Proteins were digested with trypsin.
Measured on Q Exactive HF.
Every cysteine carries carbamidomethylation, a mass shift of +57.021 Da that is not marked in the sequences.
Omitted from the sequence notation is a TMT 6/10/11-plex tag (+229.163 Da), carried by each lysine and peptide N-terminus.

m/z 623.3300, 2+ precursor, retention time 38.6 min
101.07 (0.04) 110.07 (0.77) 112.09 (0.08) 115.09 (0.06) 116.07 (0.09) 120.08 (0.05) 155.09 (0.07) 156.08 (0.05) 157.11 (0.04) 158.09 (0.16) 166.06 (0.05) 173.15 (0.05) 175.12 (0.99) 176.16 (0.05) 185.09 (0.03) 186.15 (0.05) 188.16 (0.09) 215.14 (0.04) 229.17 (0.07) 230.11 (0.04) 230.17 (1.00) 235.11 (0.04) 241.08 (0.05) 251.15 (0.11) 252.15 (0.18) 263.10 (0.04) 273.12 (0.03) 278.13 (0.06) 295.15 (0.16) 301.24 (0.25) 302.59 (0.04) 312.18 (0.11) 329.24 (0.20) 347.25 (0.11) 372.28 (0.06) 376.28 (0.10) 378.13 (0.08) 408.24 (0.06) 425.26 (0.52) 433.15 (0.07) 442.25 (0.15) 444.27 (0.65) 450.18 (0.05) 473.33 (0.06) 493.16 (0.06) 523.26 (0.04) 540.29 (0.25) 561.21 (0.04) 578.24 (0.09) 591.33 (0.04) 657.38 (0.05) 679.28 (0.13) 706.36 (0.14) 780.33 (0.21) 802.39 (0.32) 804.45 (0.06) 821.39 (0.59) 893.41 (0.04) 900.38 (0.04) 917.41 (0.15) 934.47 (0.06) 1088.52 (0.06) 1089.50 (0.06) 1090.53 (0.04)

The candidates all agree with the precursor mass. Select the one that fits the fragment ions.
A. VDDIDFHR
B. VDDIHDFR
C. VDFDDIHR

C fits best.

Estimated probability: 0.99
Ion assignments:
mz,ion
110.07,imm H
112.09,imm R-NH3
120.08,imm F
157.11,y1-H2O
158.09,y1-NH3
175.12,y1
230.17,intact tag
235.11,DF-CO internal
251.15,IH internal
263.10,DF internal
295.15,y2-NH3
301.24,a1
312.18,y2
329.24,b1
378.13,DFD internal
408.24,y3-NH3
425.26,y3
444.27,b2
493.16,DFDD internal
523.26,y4-NH3
540.29,y4
591.33,b3
706.36,b4
802.39,y6
821.39,b5
900.38,y7-NH3
917.41,y7
934.47,b6